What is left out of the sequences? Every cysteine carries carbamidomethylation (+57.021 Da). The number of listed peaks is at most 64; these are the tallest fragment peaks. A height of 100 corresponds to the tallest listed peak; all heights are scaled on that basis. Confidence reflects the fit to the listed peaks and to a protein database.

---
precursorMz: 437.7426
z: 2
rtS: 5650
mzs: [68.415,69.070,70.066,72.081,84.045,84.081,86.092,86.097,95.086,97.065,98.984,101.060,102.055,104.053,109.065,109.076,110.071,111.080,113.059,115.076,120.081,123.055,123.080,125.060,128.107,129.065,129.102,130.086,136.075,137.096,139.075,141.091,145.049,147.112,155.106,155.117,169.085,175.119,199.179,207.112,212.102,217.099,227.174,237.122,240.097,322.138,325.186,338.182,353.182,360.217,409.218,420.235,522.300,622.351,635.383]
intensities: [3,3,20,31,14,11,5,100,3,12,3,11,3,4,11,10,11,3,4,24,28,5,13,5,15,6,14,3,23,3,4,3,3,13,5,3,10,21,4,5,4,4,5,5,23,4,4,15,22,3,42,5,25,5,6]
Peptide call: [Gln->pyro-Glu]-QQLLAYR
P(correct): 99%
Could also be: -
PTMs: cyclisation to pyroglutamate on the N-terminus | Precursor mass error: -0.2 ppm | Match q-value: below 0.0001 | Source protein: Spermatogenesis-defective protein 39 homolog (Vipas39, Q8BGQ1) | Protein's organism: Mus musculus | Observed mass: 873.471 Da
Fragment matches: y1+ = 175.119, y2+ = 338.182, y3+ = 409.218, y4+ = 522.300, y5+ = 635.383, b2+ = 240.097, b3+ = 353.182, a1+ = 84.045, a2+ = 212.102, a3+ = 325.186, int LL-CO = 199.179, int LL = 227.174, imm L/I = 86.097, imm Y = 136.075

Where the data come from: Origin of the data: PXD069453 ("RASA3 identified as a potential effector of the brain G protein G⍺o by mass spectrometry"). The sample was obtained from Mus musculus. Sample details: material: whole brain lysate immunoprecipitate; treatment: control IgG IP; extract: gel plug in-gel tryptic digest. Peptides were produced with trypsin as the protease. The spectra were recorded on Q Exactive Plus.